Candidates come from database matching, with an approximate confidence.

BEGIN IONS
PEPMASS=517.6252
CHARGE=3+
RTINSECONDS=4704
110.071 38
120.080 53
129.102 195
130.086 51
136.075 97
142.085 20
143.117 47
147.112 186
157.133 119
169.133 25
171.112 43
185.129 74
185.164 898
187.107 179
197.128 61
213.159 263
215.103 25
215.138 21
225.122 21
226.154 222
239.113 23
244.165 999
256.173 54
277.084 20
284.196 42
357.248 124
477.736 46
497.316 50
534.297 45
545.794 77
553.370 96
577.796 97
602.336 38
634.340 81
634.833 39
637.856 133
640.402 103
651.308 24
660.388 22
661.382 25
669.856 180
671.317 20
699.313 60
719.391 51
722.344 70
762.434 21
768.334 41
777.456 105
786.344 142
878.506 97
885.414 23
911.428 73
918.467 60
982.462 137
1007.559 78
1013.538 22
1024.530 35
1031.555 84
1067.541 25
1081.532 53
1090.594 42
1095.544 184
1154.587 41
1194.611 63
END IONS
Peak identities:
y(2): 244.17
a(2): 185.16
b(2): 213.16
y(2)-18: 226.15
y(1)-18: 129.10
y(1): 147.11
b(10): 1095.54
y(12)^2+: 669.86
y(12)-64^2+: 637.86
y(3): 357.25
internal-AL-28: 157.13
y(7): 777.46
y(6): 640.40
y(10)^2+: 577.80
y(8): 878.51
y(5): 553.37
b(10)-64: 1031.56
y(11)^2+: 634.34
y(10)-64^2+: 545.79
internal-AL: 185.13
b(11): 1194.61
internal-PV: 197.13
y(1)-17: 130.09
y(13)^2+: 719.39
internal-VA-28: 143.12
internal-VA: 171.11
b(3): 284.20
y(10): 1154.59
y(11)-64^2+: 602.34
Imm-H: 110.07
internal-PV-28: 169.13
internal-TH: 239.11
internal-M[Oxidation]E: 277.08
Putative peptide: IVALM[Oxidation]ETHSPVLPK
Estimated probability: 0.99
Modifications: oxidation on M5; Formula: C70H119N17O20S; Error: -0.0 ppm; Explained intensity: 75%; Bonds covered: 12 of 13; Protein: Ankyrin repeat and SAM domain-containing protein 3 (Anks3, Q9CZK6); Protein's organism: Mus musculus; Observed mass: 1549.854 Da

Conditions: The sample was obtained from Mus musculus. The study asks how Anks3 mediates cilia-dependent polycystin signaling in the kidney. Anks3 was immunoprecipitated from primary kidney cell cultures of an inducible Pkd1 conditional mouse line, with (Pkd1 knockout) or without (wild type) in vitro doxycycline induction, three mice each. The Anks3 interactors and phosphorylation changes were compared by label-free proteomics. Conditions of this sample: strain: Pkd1 flox/flox; Pax8rtTA; TetOCre; material: primary kidney cell culture; extract: anti-Anks3 immunoprecipitate, 75 kDa gel band. Digestion: trypsin. Run on Q Exactive Plus.